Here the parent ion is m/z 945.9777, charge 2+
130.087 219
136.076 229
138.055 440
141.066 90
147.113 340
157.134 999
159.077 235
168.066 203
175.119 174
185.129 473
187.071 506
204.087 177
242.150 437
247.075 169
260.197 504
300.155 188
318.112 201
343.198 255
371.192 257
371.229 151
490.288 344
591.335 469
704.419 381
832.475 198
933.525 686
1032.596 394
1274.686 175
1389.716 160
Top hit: AIGEMDNQVTQLTTELK
Confidence: secure, 99%
Mods: none | Theoretical neutral mass: 1889.9404 Da | Share of listed intensity explained: 85% | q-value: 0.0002 | Source protein: Collectin-11 (COLEC11, A0A5F5PL57) | Position in protein: 172-188 | Organism: Equus caballus | Order taken from the database: A1-I2, N7-Q8, T14-E15
Ion assignments:
130.087 219 y1-NH3
136.076 229 n/a
138.055 440 n/a
141.066 90 n/a
147.113 340 y1
157.134 999 a2
159.077 235 internal-GE-CO
168.066 203 n/a
175.119 174 n/a
185.129 473 b2
187.071 506 internal-GE
204.087 177 n/a
242.150 437 b3
247.075 169 internal-MD
260.197 504 y2
300.155 188 internal-IGE
318.112 201 internal-GEM
343.198 255 a4
371.192 257 b4
371.229 151 y3-H2O
490.288 344 y4
591.335 469 y5
704.419 381 y6
832.475 198 y7
933.525 686 y8
1032.596 394 y9
1274.686 175 y11
1389.716 160 y12

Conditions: Origin (species): Equus caballus. Sample details: material: synovial fluid; health: osteoarthritis; extract: ProteoMiner low-abundance protein enrichment, on-bead tryptic digest. The proteins were cleaved with trypsin. Source instrument: Q Exactive.